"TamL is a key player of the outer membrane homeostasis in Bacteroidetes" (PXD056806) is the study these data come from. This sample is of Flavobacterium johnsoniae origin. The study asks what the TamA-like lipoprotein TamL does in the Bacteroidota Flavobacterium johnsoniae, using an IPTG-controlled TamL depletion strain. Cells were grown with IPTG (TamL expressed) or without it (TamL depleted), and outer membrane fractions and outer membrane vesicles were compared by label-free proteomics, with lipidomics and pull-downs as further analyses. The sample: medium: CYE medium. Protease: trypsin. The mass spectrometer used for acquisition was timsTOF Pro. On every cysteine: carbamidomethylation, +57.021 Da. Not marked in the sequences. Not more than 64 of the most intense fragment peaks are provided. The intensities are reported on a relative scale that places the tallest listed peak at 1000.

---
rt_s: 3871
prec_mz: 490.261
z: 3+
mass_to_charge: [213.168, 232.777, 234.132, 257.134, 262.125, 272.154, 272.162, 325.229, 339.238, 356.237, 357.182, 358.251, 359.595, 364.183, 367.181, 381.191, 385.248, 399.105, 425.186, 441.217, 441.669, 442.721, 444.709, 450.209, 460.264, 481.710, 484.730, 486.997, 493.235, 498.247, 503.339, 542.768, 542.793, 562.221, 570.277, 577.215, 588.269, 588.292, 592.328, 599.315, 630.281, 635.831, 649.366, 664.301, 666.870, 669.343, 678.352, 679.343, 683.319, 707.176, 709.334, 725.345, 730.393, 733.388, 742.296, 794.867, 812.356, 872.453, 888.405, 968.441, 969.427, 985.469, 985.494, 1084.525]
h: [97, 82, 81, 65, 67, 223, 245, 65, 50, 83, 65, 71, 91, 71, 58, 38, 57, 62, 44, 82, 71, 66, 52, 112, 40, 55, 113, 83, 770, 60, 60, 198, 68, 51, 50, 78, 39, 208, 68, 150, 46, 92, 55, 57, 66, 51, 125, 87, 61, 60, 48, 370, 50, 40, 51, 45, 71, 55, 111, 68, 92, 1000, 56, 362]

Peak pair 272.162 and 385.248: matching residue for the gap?
Taking the difference yields 113.086, in agreement with leucine or isoleucine (L/I), residue mass 113.084.

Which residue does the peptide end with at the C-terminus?
Arginine (R)

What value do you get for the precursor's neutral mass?
The m/z less the proton mass (1.00728), all multiplied by 3, is 1467.761 Da.

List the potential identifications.
ISALVPYHFHER
Conf.: high
Other possibilities: n/a

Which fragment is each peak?
b3 (272.162); b4 (385.248); y3 (441.217); y6++ (444.709); y7-NH3++ (484.730); y7++ (493.235); y8++ (542.768); y4-H2O (570.277); y4 (588.292); y9++ (599.315); y11-H2O++ (669.343); y11++ (678.352); y5 (725.345); y6 (888.405); y7-NH3 (968.441); y7 (985.469); y8 (1084.525)

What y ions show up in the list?
y3, y4, y5, y6, y7, y8, y9 and y11.

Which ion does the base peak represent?
It is y7 at m/z 985.469: the last 7 residues (PYHFHER), charge 1+.